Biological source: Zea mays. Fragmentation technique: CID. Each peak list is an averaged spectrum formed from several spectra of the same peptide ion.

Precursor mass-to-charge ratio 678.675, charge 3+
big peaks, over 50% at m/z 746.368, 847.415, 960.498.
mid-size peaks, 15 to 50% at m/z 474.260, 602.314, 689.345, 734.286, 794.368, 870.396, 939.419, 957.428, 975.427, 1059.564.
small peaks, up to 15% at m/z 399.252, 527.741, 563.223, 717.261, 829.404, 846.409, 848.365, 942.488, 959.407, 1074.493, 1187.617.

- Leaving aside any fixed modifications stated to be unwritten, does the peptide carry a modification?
  None to report.

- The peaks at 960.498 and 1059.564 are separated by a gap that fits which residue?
  A residue mass of 99.068, that of valine (V), matches the observed gap of 99.066.

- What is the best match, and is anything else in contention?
  * SMVNMGNIQVLTGSQGEIR	99%

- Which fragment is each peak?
  474.260 [y4] | 602.314 [y5] | 689.345 [y6] | 746.368 [y7] | 847.415 [y8] | 960.498 [y9] | 1059.564 [y10] | 563.223 [b5] | 734.286 [b7] | 975.427 [b9] | 1074.493 [b10] | 829.404 [y8-H2O] | 942.488 [y9-H2O] | 717.261 [b7-NH3]

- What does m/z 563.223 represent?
  The peak at m/z 563.223 is b5: the first 5 residues (SMVNM), charge 1+.

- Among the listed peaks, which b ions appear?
  b5, b7, b9 and b10.

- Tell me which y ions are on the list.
  y4, y5, y6, y7, y8, y9 and y10.